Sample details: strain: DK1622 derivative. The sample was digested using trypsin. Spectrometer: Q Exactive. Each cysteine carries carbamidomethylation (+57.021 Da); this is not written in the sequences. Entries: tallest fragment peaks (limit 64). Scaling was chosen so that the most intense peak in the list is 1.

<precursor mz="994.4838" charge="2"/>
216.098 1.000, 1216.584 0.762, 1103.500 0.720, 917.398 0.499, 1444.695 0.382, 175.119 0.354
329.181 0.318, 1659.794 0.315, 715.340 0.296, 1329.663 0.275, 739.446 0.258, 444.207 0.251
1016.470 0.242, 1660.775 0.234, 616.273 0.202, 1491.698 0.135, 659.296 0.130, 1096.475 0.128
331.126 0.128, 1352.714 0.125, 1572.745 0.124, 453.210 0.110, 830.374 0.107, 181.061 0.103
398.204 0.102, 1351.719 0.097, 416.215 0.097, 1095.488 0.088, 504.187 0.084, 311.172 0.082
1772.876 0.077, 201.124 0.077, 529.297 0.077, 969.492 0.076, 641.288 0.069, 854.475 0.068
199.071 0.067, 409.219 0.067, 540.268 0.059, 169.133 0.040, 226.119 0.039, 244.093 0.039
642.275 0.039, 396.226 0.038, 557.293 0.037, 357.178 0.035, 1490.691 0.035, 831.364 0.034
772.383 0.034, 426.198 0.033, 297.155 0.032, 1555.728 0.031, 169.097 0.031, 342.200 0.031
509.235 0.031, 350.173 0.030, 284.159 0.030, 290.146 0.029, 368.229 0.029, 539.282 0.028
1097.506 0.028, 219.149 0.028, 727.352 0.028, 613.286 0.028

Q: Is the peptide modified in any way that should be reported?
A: Nope.

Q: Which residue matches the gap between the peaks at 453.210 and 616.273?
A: A gap of 163.063 fits tyrosine (Y), residue mass 163.063.

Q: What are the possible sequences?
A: {"SQLSQDILSVSDVYYDR": "99%"}

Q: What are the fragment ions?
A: b2 216.10, y10 1216.58, y9 1103.50, y7 917.40, y12 1444.70, y1 175.12, b3 329.18, y14 1659.79, y5 715.34, y11 1329.66, internal LSQD 444.21, y8 1016.47, y4 616.27, b6 659.30, internal SQD 331.13, y13 1572.75, y3 453.21, y6 830.37, b4-H2O 398.20, b4 416.22, b3-H2O 311.17, y15 1772.88, internal LS 201.12, b6-H2O 641.29, b2-NH3 199.07, internal QD 244.09, b6-NH3 642.28, internal QDI 357.18, b7 772.38, y13-NH3 1555.73, internal DIL 342.20, y2 290.15

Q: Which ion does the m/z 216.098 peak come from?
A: Peak at m/z 216.098, assigned b2: the first 2 residues (SQ), charge 1+.

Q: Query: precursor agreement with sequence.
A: Calc. m/z 994.4840, error -0.2 ppm.

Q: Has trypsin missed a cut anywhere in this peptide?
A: Missed sites: 0.

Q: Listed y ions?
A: y1, y2, y3, y4, y5, y6, y7, y8, y9, y10, y11, y12, y13, y14 and y15.